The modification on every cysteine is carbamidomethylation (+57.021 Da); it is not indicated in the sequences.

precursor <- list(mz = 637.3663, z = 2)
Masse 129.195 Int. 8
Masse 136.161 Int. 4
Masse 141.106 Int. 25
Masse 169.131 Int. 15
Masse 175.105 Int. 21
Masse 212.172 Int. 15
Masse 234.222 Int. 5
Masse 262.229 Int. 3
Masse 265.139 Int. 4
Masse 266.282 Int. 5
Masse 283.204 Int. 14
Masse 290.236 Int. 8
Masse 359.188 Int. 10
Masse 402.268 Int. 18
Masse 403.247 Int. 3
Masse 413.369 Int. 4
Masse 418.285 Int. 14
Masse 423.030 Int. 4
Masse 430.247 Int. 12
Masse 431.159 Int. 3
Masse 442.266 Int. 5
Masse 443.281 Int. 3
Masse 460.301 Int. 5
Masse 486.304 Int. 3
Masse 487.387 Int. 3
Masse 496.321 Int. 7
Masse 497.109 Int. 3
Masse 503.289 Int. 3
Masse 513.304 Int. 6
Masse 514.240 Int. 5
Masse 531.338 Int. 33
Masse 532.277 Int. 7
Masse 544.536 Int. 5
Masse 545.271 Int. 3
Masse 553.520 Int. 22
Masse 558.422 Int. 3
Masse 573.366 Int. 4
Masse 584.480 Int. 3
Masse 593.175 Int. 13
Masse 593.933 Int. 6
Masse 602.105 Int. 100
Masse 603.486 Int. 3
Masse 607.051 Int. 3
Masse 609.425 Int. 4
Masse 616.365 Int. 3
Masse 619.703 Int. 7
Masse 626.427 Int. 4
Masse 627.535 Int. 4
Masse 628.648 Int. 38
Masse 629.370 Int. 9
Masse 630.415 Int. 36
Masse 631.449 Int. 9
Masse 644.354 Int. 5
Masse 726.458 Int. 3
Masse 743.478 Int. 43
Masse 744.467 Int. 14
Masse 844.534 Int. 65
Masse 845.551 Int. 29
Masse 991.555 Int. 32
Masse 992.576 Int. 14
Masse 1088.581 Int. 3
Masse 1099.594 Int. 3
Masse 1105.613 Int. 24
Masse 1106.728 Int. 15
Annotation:
y_6: 743.478
y_7: 844.534
b_10: 1099.594
y_6-17: 726.458
b_5-17: 514.240
Match: APNFTLVLKDR [0.90]
Elemental formula: C58H96N16O16
Mass error: -0.8 ppm
Share of listed intensity explained: 15%
Cleavages seen: 3 of 10
Residues whose order the peaks leave open: A1-F4, L6-D10

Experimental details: Recorded for this sample: run type: standard. These are HCD spectra. No biological sample was used; the peptides were synthesised.